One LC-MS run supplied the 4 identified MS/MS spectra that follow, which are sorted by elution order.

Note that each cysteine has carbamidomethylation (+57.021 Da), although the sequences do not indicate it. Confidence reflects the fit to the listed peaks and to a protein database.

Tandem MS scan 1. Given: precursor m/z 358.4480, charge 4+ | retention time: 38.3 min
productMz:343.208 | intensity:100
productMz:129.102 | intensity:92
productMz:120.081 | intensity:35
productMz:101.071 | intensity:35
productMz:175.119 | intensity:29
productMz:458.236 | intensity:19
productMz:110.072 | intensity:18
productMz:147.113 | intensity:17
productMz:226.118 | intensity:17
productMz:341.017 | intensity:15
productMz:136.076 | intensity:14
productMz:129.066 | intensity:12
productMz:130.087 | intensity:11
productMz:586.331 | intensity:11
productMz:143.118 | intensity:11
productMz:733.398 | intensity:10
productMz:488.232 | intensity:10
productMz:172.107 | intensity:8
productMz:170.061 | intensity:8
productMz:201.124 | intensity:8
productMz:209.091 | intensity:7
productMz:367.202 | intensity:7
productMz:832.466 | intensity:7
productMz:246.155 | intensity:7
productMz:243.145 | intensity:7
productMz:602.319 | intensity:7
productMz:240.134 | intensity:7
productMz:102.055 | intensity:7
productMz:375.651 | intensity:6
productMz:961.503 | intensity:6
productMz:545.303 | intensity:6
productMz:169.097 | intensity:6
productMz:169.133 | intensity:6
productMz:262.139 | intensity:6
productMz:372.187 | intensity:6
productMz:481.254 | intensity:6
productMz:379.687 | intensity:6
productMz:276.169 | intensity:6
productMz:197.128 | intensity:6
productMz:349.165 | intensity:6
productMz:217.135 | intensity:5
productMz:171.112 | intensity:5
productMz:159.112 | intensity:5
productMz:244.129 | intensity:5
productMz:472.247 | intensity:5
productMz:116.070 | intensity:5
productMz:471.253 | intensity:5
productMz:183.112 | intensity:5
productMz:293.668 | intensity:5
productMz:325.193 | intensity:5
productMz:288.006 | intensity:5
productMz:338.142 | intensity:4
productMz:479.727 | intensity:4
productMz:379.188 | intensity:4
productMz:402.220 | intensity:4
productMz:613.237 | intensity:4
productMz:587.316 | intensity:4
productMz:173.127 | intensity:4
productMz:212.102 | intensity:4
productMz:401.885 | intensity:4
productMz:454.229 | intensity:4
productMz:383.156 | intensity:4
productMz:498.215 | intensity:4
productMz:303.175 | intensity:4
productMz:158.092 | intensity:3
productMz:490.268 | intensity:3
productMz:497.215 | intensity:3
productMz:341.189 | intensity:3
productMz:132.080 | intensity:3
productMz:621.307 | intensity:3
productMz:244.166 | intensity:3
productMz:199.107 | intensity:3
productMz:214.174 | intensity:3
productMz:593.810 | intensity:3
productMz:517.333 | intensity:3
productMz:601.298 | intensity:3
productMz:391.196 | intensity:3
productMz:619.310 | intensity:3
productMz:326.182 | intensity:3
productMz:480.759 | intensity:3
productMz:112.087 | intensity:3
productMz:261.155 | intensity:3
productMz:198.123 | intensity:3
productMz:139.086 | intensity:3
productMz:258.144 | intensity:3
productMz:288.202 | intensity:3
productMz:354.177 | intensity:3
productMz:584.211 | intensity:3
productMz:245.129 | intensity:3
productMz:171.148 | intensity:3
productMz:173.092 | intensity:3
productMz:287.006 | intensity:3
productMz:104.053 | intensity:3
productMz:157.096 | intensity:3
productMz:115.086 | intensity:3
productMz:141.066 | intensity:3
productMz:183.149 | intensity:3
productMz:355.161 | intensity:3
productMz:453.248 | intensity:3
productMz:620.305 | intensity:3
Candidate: GAVNKEVFKDPAR (prob. 0.99)
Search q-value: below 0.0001; Residues whose order the peaks leave open: G1-A2
Fragment assignments: a(2) (101.07) | immonium E (102.06) | immonium R-NH3 (112.09) | immonium F (120.08) | b(2) (129.07) | int(AV-CO) (143.12) | y(1)-NH3 (158.09) | int(PA) (169.10) | int(AV) (171.11) | y(3)(2+) (172.11) | y(1) (175.12) | int(KE-H2O) (240.13) | int(NK) (243.15) | int(KD) (244.13) | y(2) (246.16) | int(KE) (258.14) | int(FK) (276.17) | y(5)(2+) (293.67) | y(3)-NH3 (326.18) | y(3) (343.21) | int(NKE-H2O) (354.18) | y(6)(2+) (367.20) | int(NKE) (372.19) | int(FKD) (391.20) | y(10)(3+) (401.89) | y(10)(3+) isotope (402.22) | b(5)-NH3 (453.25) | y(4) (458.24) | int(VNKE) (471.25) | y(8)-H2O(2+) (472.25) | y(8)(2+) (481.25) | int(VFKD) (490.27) | y(9)(2+) (545.30) | y(5) (586.33) | y(10)-NH3(2+) (593.81) | y(10)(2+) (602.32) | y(6) (733.40) | y(7) (832.47) | y(8) (961.50)

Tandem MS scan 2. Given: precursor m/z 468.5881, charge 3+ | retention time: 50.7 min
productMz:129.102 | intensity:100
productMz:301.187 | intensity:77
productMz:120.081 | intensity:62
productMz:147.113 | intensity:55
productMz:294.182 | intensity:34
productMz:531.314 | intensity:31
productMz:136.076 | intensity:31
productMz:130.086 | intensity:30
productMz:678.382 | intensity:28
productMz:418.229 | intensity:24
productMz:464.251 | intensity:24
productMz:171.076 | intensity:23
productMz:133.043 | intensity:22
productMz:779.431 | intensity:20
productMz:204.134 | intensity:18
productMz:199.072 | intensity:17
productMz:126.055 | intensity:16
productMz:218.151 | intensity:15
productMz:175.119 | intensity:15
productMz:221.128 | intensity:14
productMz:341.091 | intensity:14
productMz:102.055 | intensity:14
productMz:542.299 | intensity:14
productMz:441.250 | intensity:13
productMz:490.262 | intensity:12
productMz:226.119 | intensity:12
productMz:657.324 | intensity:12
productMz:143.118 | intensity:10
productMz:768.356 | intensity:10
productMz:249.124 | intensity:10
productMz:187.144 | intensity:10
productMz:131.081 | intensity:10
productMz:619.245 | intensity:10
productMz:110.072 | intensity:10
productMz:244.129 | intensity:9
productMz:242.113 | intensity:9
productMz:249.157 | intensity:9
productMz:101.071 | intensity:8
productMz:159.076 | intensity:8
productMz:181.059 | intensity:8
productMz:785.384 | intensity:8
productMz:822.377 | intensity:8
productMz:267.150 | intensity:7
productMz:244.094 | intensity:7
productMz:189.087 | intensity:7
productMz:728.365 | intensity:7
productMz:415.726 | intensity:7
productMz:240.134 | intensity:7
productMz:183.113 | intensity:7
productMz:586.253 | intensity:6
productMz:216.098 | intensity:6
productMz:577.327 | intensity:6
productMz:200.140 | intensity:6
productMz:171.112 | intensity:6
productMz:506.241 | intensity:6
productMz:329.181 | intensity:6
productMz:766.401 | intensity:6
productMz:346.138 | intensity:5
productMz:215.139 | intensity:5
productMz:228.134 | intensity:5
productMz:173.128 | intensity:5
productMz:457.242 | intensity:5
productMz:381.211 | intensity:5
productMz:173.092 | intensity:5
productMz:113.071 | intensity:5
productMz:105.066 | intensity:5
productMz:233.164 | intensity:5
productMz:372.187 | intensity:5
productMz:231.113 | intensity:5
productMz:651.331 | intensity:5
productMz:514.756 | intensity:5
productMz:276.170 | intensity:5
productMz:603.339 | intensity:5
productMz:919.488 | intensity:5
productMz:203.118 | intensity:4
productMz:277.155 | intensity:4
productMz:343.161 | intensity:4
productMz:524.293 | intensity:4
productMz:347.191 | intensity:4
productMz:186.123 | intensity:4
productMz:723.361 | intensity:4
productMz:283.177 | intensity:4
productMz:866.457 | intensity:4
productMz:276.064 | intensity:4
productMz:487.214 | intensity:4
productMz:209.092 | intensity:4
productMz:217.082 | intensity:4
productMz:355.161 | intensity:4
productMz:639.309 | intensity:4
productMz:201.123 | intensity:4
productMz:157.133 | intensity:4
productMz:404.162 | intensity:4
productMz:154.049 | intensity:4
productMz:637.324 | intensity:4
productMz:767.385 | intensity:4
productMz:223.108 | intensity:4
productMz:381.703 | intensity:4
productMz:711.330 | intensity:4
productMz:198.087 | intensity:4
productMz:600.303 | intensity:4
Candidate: LNEKDQVIYPGK (prob. 0.99)
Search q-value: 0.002; Residues whose order the peaks leave open: L1-N2, V7-I8
Fragment assignments: immonium Q (101.07) | immonium E (102.06) | y(1)-H2O (129.10) | y(1)-NH3 (130.09) | immonium Y (136.08) | y(1) (147.11) | y(2)-H2O (186.12) | a(2) (200.14) | y(2) (204.13) | b(2) (228.13) | y(3)-H2O (283.18) | y(3) (301.19) | a(3) (329.18) | int(DQV) (343.16) | int(NEK) (372.19) | y(4) (464.25) | int(NEKD) (487.21) | y(9)(2+) (524.29) | b(5) (600.30) | y(11)-NH3(2+) (637.32) | b(6)-NH3 (711.33) | b(6) (728.37) | y(8) (919.49)

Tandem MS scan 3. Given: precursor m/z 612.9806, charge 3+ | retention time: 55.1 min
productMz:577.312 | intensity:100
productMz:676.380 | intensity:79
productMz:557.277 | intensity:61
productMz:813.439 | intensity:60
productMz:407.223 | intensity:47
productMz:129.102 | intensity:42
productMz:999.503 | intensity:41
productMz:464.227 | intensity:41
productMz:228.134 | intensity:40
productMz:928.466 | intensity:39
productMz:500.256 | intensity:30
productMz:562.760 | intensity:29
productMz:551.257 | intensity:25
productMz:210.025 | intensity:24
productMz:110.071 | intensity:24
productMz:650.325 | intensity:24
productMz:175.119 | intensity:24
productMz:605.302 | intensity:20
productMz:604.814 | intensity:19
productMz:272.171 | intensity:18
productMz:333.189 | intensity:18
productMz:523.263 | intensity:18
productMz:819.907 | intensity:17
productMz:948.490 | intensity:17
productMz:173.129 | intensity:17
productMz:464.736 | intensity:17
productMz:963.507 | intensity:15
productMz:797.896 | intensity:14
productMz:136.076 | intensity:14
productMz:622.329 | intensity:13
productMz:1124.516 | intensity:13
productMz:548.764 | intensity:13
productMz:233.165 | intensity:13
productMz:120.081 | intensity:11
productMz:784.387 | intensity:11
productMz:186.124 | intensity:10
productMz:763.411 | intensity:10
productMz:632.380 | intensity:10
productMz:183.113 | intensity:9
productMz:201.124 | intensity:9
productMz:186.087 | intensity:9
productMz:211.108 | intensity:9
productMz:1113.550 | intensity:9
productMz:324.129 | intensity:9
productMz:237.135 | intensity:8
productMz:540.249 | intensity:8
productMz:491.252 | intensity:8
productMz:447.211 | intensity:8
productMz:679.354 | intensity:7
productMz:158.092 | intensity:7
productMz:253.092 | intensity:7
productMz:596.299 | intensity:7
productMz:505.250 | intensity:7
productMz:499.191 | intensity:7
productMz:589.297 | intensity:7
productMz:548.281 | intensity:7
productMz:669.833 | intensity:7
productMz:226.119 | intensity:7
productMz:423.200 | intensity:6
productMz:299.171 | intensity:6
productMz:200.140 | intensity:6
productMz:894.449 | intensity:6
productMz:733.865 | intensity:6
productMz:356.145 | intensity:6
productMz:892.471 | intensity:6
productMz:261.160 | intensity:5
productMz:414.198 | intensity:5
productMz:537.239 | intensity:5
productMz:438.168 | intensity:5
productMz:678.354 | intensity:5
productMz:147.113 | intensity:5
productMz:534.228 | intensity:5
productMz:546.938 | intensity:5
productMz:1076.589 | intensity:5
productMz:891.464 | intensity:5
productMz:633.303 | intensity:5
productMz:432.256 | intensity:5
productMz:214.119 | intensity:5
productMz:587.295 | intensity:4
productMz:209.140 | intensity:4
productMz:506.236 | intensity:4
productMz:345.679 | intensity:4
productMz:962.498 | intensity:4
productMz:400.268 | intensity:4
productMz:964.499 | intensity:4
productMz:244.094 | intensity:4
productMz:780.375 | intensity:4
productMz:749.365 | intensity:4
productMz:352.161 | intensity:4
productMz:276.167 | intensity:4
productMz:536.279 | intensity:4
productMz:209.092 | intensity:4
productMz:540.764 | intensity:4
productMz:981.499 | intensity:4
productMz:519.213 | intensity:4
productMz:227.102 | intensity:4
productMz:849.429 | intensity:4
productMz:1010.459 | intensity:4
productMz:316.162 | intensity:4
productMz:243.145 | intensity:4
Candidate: KNPEEYKGCVSLAVSR (prob. 0.85); alternatively something unlisted (prob. 0.15)
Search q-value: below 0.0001; Residues whose order the peaks leave open: K1-N2, E4-Y6, C9-V10, S11-L12, A13-S15
Fragment assignments: immonium Y (136.08) | y(1)-NH3 (158.09) | y(1) (175.12) | b(2)-NH3 (226.12) | b(2) (243.15) | y(4) (432.26) | b(8)-H2O(2+) (464.74) | y(6) (632.38) | y(13)(2+) (749.37) | y(14)(2+) (797.90) | y(8) (891.46) | y(9) (948.49) | y(10) (1076.59)
Apparently also in the isolation window: LNADHVIMGTR (2+), giving b(2) (228.13) | y(2) (276.17) | b(3) (299.17) | y(3) (333.19) | b(4) (414.20) | y(4) (464.23) | b(5) (551.26) | y(5) (577.31) | b(6) (650.33) | y(6) (676.38) | b(7) (763.41) | y(7) (813.44) | b(8) (894.45) | y(8) (928.47) | y(9) (999.50) | y(10) (1113.55)

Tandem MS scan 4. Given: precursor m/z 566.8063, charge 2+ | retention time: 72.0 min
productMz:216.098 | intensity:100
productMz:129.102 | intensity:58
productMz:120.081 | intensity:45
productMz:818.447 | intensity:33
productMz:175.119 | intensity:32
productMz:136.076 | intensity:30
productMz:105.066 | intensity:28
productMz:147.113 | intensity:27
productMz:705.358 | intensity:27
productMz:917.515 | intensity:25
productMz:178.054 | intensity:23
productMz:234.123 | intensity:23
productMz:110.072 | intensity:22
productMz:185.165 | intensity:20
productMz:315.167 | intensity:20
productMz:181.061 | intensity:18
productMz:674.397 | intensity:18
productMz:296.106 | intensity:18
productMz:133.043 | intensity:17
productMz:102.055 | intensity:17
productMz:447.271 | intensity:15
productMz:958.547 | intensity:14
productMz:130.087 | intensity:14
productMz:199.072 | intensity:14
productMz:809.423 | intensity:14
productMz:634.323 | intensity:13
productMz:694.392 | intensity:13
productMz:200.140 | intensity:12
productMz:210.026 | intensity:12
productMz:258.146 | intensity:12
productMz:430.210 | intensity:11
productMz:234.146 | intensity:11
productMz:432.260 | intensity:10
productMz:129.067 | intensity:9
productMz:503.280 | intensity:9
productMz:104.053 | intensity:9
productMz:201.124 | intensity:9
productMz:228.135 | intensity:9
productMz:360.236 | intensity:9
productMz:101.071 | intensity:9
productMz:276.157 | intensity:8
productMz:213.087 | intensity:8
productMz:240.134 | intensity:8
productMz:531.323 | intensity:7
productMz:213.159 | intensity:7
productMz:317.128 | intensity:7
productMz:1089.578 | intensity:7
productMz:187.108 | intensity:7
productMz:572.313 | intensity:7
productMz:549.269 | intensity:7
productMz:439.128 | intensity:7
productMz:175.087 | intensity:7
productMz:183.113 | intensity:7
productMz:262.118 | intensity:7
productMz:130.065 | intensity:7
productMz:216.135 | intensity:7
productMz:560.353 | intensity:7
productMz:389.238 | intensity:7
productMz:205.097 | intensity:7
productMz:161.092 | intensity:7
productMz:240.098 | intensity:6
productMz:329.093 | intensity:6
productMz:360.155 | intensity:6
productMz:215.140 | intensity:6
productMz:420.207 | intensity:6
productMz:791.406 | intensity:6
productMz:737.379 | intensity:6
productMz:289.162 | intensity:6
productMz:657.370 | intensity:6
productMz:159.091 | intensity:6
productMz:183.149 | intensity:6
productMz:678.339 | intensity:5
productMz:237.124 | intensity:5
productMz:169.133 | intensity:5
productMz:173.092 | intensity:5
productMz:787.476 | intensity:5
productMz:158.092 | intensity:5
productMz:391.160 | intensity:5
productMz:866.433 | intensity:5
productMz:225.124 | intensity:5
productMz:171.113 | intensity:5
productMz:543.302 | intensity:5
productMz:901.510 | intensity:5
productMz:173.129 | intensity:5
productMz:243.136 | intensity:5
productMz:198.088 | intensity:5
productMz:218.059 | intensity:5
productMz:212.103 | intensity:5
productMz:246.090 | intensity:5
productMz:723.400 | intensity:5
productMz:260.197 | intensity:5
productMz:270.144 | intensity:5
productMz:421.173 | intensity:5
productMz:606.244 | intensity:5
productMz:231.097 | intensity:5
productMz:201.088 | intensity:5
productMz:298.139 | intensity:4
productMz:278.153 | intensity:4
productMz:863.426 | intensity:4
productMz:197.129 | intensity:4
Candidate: SQVLAMNIEK (prob. 0.99)
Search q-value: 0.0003; Residues whose order the peaks leave open: S1-Q2
Fragment assignments: immonium Q (101.07) | immonium E (102.06) | immonium M (104.05) | y(1)-H2O (129.10) | y(1)-NH3 (130.09) | y(1) (147.11) | b(2)-H2O (198.09) | b(2)-NH3 (199.07) | b(2) (216.10) | y(2)-H2O (258.15) | y(2) (276.16) | b(3)-NH3 (298.14) | b(3) (315.17) | int(AMN) (317.13) | y(3) (389.24) | int(LAMN) (430.21) | y(4) (503.28) | y(5) (634.32) | y(6) (705.36) | y(7) (818.45) | y(8) (917.52)

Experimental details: The sample under study is from Dreissena rostriformis bugensis. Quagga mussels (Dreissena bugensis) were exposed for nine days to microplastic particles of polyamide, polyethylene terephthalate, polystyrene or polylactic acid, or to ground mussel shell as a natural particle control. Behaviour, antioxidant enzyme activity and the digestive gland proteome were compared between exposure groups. Conditions of this sample: material: digestive gland. Digestion: trypsin. MS used: Q Exactive HF-X.